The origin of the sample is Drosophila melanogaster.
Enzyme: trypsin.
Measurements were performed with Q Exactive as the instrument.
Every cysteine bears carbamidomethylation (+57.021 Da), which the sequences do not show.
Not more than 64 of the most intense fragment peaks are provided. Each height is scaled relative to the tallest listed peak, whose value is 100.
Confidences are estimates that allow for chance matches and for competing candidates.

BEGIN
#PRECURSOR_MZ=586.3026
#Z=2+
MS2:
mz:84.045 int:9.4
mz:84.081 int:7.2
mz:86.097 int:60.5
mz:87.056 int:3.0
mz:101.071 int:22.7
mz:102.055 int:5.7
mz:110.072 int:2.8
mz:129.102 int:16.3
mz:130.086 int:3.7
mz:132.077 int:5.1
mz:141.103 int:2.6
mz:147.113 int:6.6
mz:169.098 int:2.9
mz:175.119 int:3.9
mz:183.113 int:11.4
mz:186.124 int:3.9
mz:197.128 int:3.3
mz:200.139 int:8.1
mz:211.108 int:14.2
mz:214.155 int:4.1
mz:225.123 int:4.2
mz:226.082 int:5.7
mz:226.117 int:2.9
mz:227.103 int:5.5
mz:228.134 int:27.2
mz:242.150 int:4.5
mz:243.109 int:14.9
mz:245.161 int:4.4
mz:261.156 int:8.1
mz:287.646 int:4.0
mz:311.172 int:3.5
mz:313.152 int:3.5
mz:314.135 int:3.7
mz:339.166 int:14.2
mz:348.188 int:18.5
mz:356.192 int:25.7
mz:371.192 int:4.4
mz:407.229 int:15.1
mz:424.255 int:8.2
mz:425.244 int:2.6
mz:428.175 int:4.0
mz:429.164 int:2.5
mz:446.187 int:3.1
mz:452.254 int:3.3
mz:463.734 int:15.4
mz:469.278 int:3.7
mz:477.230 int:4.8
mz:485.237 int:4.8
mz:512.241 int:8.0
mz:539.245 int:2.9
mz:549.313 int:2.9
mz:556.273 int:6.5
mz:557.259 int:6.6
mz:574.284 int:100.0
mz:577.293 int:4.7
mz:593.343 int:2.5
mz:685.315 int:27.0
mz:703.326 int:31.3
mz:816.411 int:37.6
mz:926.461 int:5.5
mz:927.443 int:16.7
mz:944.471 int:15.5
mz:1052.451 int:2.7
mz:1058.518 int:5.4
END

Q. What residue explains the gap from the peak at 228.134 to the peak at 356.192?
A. Spacing 128.058 -> glutamine (Q), residue mass 128.059.

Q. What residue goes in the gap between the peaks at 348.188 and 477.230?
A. Here the gap is 129.042, a match for glutamate (E) with its residue mass of 129.043.

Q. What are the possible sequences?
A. LNQLEPESNK (99%)

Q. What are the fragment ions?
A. 84.045 (Imm-E-H2O), 84.081 (Imm-K-NH3), 86.097 (Imm-L/I), 87.056 (Imm-N), 101.071 (Imm-Q), 102.055 (Imm-E), 129.102 (y1-H2O), 130.086 (y1-NH3), 147.113 (y1), 200.139 (a2), 211.108 (b2-NH3), 214.155 (internal QL-CO), 227.103 (internal EP), 228.134 (b2), 242.150 (internal QL), 243.109 (internal NQ), 261.156 (y2), 287.646 (y5^2+), 314.135 (internal PES), 339.166 (b3-NH3), 348.188 (y3), 356.192 (b3), 371.192 (internal QLE), 428.175 (internal PESN), 452.254 (b4-NH3), 463.734 (y8-H2O^2+), 469.278 (b4), 477.230 (y4), 485.237 (internal NQLE), 556.273 (y5-H2O), 557.259 (y5-NH3), 574.284 (y5), 577.293 (p-H2O^2+), 685.315 (y6-H2O), 703.326 (y6), 816.411 (y7), 926.461 (y8-H2O), 927.443 (y8-NH3), 944.471 (y8), 1058.518 (y9)

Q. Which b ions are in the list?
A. b2, b3 and b4.

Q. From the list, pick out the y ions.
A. y1, y2, y3, y4, y5, y6, y7, y8 and y9.

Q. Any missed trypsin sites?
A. No missed sites.